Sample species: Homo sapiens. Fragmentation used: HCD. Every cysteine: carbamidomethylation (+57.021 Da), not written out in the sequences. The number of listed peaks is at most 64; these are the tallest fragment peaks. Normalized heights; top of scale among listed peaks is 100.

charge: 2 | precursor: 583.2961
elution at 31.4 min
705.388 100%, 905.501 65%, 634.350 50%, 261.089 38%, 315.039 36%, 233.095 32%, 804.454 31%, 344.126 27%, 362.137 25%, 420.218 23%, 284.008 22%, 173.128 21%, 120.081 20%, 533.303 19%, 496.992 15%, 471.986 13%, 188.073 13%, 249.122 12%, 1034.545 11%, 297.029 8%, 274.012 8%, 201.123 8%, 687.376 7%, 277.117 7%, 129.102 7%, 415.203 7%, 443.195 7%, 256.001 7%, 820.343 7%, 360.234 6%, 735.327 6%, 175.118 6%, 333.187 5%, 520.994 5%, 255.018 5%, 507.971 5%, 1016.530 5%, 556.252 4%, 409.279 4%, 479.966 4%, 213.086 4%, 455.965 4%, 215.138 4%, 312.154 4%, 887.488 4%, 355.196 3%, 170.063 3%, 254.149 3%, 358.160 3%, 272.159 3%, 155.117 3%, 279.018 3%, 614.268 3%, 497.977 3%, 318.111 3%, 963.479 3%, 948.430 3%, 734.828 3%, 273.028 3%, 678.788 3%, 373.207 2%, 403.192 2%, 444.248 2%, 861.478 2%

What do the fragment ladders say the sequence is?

Precursor m/z = 583.2961, charge = 2+, neutral mass = 1164.578 Da.

y-ion series, C-terminus onward, starting at 19.018 (water plus a proton):
y1 175.118: +156.100 = R
y3 333.187: +158.069 = a gap that fits A + S, or G + T (order open)
y4 420.218: +87.031 = S
y5 533.303: +113.085 = L/I
y6 634.350: +101.047 = T
y7 705.388: +71.038 = A
y8 804.454: +99.066 = V
y9 905.501: +101.047 = T
y10 1034.545: +129.044 = E
Subtract the last y ion from the whole peptide (MH+): 131.04 = M

b fragments, read from the N-terminus, starting with one proton (1.007):
b2 261.089: +260.082 = a gap that fits E + M (order open)
b3 362.137: +101.048 = T

Sequence with mass gaps: METVATLS[158.069]R. Any L could be I.

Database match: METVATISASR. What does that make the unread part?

The gap of 158.069 is AS, calculated 158.069.
The peptide's calculated mass is 1164.581 Da.

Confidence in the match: 0.99
Peak identities: 173.128 is int TV-CO | 175.118 is y1 | 201.123 is int TV | 215.138 is int TI | 233.095 is a2 | 254.149 is int TVA-H2O | 261.089 is b2 | 272.159 is int TVA | 333.187 is y3 | 344.126 is b3-H2O | 362.137 is b3 | 373.207 is int TVAT | 403.192 is y4-NH3 | 420.218 is y4 | 443.195 is b4-H2O | 444.248 is y9-H2O++ | 533.303 is y5 | 634.350 is y6 | 687.376 is y7-H2O | 705.388 is y7 | 804.454 is y8 | 887.488 is y9-H2O | 905.501 is y9 | 1016.530 is y10-H2O | 1034.545 is y10